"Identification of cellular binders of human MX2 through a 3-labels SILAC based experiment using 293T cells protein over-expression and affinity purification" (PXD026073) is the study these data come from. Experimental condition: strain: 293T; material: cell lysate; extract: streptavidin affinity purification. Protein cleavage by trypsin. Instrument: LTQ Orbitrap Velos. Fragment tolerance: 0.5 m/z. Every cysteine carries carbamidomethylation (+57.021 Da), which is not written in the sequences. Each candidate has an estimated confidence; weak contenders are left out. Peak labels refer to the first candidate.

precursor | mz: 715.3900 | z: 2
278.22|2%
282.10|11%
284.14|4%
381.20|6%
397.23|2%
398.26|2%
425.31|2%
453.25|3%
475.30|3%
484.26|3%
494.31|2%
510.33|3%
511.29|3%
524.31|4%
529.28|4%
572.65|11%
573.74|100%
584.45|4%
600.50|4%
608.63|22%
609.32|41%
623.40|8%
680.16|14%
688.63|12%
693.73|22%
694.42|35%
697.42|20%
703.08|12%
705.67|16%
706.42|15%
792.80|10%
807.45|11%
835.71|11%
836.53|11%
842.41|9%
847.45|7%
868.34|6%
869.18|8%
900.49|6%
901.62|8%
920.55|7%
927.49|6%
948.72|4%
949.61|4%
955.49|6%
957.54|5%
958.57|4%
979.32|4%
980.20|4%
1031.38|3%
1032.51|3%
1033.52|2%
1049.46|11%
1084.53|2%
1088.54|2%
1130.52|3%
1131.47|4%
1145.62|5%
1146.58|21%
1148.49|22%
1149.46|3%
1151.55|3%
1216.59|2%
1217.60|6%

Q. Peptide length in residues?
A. 12 residues.

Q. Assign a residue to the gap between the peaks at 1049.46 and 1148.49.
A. Gap 99.03: valine (V), residue mass 99.07.

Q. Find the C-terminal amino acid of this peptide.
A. The residue is arginine (R).

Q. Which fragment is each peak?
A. y2 +PR(+10.01) = 282.10; y3 +V = 381.20; y4 +I = 494.31; y7 +FSN = 842.41; y8 +L = 955.49; y9 +E = 1084.53; y10²⁺ +M = 608.63; b4 = 475.30; b9 = 1049.46; b10 +V = 1148.49; b9-H2O = 1031.38; b9-NH3 = 1032.51; b10-H2O = 1130.52; b10-NH3 = 1131.47; a11 = 1217.60; b9-NH3 13C = 1033.52; b10 13C = 1149.46

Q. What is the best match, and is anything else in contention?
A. ITMELFSNIVPR(+10.01)
Chance of being right: 0.99

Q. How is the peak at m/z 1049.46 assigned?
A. Ion: b9. m/z: 1049.46. Corresponds to the first 9 residues (ITMELFSNI), charge 1+.